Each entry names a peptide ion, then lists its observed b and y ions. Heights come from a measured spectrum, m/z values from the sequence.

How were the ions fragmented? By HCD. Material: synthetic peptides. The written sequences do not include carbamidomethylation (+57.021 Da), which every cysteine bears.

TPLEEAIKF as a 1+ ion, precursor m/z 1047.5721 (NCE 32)
294.181[2600] [y2]
312.192[1400] [b3]
407.265[800] [y3]
441.234[1800] [b4]
570.277[3999] [b5]
607.345[1700] [y5]
641.314[9999] [b6]
736.388[1400] [y6]
754.398[4199] [b7]
882.493[800] [b8]

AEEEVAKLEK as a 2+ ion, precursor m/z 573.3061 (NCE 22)
147.113[2600] [y1]
201.087[7001] [b2]
276.155[900] [y2]
330.130[1999] [b3]
389.239[1200] [y3]
408.745[200] [y7^2]
459.172[1400] [b4]
473.266[9999] [y8^2]
500.253[100] [b9^2]
517.334[1000] [y4]
537.787[2900] [y9^2]
558.241[1100] [b5]
588.372[3300] [y5]
629.278[800] [b6]
687.440[2099] [y6]
757.373[300] [b7]
816.483[1999] [y7]
870.457[500] [b8]
945.525[3501] [y8]
999.499[1500] [b9]

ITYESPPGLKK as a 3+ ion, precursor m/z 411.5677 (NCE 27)
147.113[800] [y1]
215.139[3100] [b2]
271.687[300] [y5^2]
275.208[900] [y2]
320.213[2199] [y6^2]
363.729[1300] [y7^2]
388.292[200] [y3]
428.250[700] [y8^2]
445.313[1600] [y4]
507.245[300] [b4]
509.782[4199] [y9^2]
542.366[6601] [y5]
560.306[4399] [y10^2]
594.277[500] [b5]
639.419[7699] [y6]
691.330[100] [b6]
726.451[9999] [y7]
845.404[100] [b8]
855.493[6201] [y8]
1018.557[200] [y9]

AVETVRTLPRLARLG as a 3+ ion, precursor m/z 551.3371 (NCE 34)
171.113[9999] [b2]
189.123[741] [y2]
300.155[1111] [b3]
391.753[2593] [y7^2]
416.262[1111] [y4]
448.295[741] [y8^2]
498.819[2221] [y9^2]
529.346[3703] [y5]
562.333[1852] [b10^2]
618.875[741] [b11^2]
626.404[1111] [y11^2]
676.928[741] [y12^2]
732.444[741] [b13^2]
741.449[3703] [y13^2]
757.420[1111] [b7]
870.504[1111] [b8]

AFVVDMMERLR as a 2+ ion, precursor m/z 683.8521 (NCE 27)
175.119[1899] [y1]
219.113[2300] [b2]
288.203[400] [y2]
318.181[2300] [b3]
417.250[300] [b4]
418.217[9999] [y6^2]
444.304[1600] [y3]
475.731[200] [y7^2]
525.265[600] [y8^2]
532.277[800] [b5]
574.799[1000] [y9^2]
648.334[700] [y10^2]
663.317[300] [b6]
704.387[200] [y5]
835.428[1000] [y6]
950.455[900] [y7]
1049.523[800] [y8]
1079.501[400] [b9]
1192.585[1200] [b10]

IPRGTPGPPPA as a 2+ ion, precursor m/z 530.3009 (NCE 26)
187.108[800] [y2]
284.160[6401] [y3]
340.198[300] [b7^2]
367.245[200] [b3]
381.213[3401] [y4]
388.724[4499] [b8^2]
437.251[9999] [b9^2]
473.759[600] [y10^2]
485.777[1000] [b10^2]
525.314[2199] [b5]
535.287[1800] [y6]
622.367[100] [b6]
679.389[5800] [b7]
776.441[5800] [b8]
849.458[200] [y9]
873.494[300] [b9]
946.510[400] [y10]

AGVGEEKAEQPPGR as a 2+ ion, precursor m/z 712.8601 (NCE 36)
129.066[100] [b2]
175.119[700] [y1]
228.134[600] [b3]
232.140[200] [y2]
285.156[900] [b4]
329.193[1700] [y3]
414.198[200] [b5]
426.246[9999] [y4]
441.743[900] [y8^2]
506.265[500] [y9^2]
543.241[500] [b6]
554.305[3601] [y5]
570.786[100] [y10^2]
599.297[1999] [y11^2]
648.831[1100] [y12^2]
671.336[400] [b7]
677.341[900] [y13^2]
683.347[3999] [y6]
742.373[1000] [b8]
754.384[9198] [y7]
871.416[1000] [b9]
882.479[4599] [y8]
999.474[800] [b10]
1011.522[4099] [y9]
1140.564[600] [y10]
1197.586[3501] [y11]

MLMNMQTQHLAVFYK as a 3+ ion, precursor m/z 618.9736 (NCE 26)
147.113[400] [y1]
245.132[3000] [b2]
310.176[600] [y2]
376.172[200] [b3]
439.250[200] [y7^2]
457.245[700] [y3]
490.215[200] [b4]
553.803[400] [y9^2]
556.313[300] [y4]
617.833[600] [y10^2]
627.350[400] [y5]
683.353[1400] [y11^2]
740.374[3501] [y12^2]
740.434[200] [y6]
805.895[9999] [y13^2]
862.437[2500] [y14^2]
877.493[500] [y7]
1005.552[100] [y8]
1106.599[400] [y9]
1234.658[100] [y10]

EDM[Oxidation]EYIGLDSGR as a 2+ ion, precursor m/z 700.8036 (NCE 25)
232.140[200] [y2]
245.077[100] [b2]
319.172[1100] [y3]
392.112[600] [b3]
434.199[2099] [y4]
521.155[600] [b4]
547.283[900] [y5]
578.769[700] [y10^2]
604.305[9999] [y6]
684.218[1000] [b5]
717.389[4799] [y7]
797.302[600] [b6]
854.324[100] [b7]
880.452[2099] [y8]
967.408[100] [b8]
1009.495[1000] [y9]
1156.530[100] [y10]

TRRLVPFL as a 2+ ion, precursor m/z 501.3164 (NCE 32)
132.102[1999] [y1]
264.174[1333] [b4^2]
279.170[3110] [y2]
313.708[2888] [b5^2]
362.235[2221] [b6^2]
376.223[9999] [y3]
414.257[1111] [b3]
435.769[3999] [b7^2]
450.793[1111] [y7^2]
475.292[1111] [y4]
527.341[444] [b4]
626.410[2221] [b5]
744.477[1111] [y6]

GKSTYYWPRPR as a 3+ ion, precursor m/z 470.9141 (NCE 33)
175.119[400] [y1]
186.124[1400] [b2]
263.166[300] [y4^2]
272.172[400] [y2]
273.156[200] [b3]
356.206[400] [y5^2]
437.738[600] [y6^2]
519.269[1200] [y7^2]
525.326[1000] [y4]
569.793[1999] [y8^2]
570.285[1200] [b9^2]
613.309[9999] [y9^2]
618.812[100] [b10^2]
711.405[400] [y5]
874.468[300] [y6]

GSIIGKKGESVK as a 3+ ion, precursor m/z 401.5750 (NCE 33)
145.061[1300] [b2]
147.113[5297] [y1]
246.181[1300] [y2]
258.145[600] [b3]
324.190[600] [y6^2]
333.213[1200] [y3]
388.237[1000] [y7^2]
416.748[8500] [y8^2]
462.256[300] [y4]
473.290[9999] [y9^2]
519.277[3999] [y5]
529.832[1200] [y10^2]
556.345[300] [b6]
647.372[4699] [y6]
775.467[700] [y7]
832.489[4799] [y8]
945.573[700] [y9]